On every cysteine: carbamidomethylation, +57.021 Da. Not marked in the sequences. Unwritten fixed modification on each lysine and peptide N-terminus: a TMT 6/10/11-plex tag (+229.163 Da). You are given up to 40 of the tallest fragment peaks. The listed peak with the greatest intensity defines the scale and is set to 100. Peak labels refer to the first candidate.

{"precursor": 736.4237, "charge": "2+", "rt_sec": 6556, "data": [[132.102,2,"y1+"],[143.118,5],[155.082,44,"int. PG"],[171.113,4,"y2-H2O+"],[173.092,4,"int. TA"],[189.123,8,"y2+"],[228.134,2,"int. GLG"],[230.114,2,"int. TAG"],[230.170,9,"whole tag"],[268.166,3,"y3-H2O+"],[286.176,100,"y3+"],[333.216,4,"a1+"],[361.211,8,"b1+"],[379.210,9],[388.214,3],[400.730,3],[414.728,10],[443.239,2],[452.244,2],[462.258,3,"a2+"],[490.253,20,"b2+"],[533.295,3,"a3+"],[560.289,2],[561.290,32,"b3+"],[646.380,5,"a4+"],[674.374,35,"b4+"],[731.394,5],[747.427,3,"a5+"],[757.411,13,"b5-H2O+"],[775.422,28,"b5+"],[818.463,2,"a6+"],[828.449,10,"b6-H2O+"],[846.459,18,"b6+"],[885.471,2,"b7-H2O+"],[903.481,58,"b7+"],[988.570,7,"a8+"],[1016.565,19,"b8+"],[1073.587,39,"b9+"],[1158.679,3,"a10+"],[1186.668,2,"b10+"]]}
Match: MEALTAGLGIPGL (confidence 0.99)
Monoisotopic mass: 1470.8319 Da
Share of listed intensity explained: 92%
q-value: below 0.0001
From protein: Nucleoid-associated protein Synpcc7942_0464 (Synpcc7942_0464, Q8GMT0)
Protein's organism: Synechococcus elongatus
Precursor neutral mass: 1470.833 Da

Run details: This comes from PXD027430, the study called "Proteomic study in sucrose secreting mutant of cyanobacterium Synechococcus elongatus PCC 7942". Species sampled: Synechococcus elongatus PCC 7942 = FACHB-805. Protein pellets digested with trypsin in ammonium bicarbonate/trifluoroethanol after TCEP/iodoacetamide; C18 StageTip cleanup; TMT labelling, pooled, SepPak cleanup; nanoLC C18 125 min gradient; Q Exactive HF-X, top-10 HCD. Conditions of this sample: strain: PCC 7942. Proteins were cut into peptides with trypsin.